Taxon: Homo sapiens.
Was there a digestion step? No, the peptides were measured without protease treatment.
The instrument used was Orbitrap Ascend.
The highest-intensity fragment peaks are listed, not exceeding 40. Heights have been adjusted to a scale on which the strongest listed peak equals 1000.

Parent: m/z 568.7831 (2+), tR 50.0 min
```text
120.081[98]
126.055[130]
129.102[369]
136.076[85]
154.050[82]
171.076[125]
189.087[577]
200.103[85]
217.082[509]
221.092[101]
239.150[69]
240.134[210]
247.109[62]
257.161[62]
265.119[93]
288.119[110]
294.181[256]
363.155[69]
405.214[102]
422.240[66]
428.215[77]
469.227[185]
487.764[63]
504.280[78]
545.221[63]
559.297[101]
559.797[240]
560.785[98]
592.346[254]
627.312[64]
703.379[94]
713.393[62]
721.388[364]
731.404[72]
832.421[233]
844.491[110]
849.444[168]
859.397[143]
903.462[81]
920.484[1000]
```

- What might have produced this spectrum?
  SEAQEGLQKF
Probability correct: 99%

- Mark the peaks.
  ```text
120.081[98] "immonium F"
126.055[130] "n/a"
129.102[369] "n/a"
136.076[85] "n/a"
154.050[82] "n/a"
171.076[125] "n/a"
189.087[577] "a2"
200.103[85] "internal AQ"
217.082[509] "b2"
221.092[101] "n/a"
239.150[69] "n/a"
240.134[210] "n/a"
247.109[62] "n/a"
257.161[62] "internal QK"
265.119[93] "n/a"
288.119[110] "b3"
294.181[256] "y2"
363.155[69] "n/a"
405.214[102] "y3-NH3"
422.240[66] "y3"
428.215[77] "internal QEGL"
469.227[185] "n/a"
487.764[63] "n/a"
504.280[78] "n/a"
545.221[63] "b5"
559.297[101] "n/a"
559.797[240] "n/a"
560.785[98] "n/a"
592.346[254] "y5"
627.312[64] "n/a"
703.379[94] "y6-H2O"
713.393[62] "n/a"
721.388[364] "y6"
731.404[72] "n/a"
832.421[233] "y7-NH3"
844.491[110] "n/a"
849.444[168] "y7"
859.397[143] "n/a"
903.462[81] "y8-NH3"
920.484[1000] "y8"
```

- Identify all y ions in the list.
  y2, y3, y5, y6, y7 and y8.